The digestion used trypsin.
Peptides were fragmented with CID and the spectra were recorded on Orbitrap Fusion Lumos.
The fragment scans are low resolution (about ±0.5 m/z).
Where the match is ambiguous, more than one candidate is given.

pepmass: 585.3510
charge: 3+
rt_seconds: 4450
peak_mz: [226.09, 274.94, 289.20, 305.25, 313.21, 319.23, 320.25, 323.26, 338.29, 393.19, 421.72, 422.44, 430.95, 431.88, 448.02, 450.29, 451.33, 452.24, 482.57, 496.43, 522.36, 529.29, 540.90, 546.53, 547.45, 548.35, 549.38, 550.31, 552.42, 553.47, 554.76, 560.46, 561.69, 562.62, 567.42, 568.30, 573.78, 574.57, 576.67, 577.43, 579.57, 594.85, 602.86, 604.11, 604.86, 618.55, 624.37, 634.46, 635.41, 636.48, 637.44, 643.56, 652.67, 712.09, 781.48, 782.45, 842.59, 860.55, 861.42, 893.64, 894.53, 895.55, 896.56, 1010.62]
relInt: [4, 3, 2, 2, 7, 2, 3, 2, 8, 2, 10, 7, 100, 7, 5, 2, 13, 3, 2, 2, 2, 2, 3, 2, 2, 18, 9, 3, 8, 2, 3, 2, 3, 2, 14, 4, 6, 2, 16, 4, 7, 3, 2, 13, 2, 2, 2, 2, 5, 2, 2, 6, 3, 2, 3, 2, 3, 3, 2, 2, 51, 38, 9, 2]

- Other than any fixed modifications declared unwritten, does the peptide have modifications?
  Yes. Present: a TMTpro tag on the N-terminus and a TMTpro tag on K10.

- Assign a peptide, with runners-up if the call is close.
  (tmtpro)-TLDFIPQSPK(tmtpro) - 0.98

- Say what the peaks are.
  y5-H2O++ (421.72); y5++ (430.95); b5++ (448.02); y1 (451.33); y1 iso1 (452.24); b6++ (496.43); y2 (548.35); y2 iso1 (549.38); b8++ (604.11); y3 (635.41); y3 iso1 (636.48); b4 (781.48); y5 (860.55); y5 iso1 (861.42); b5 (894.53)

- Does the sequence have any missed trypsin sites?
  Zero.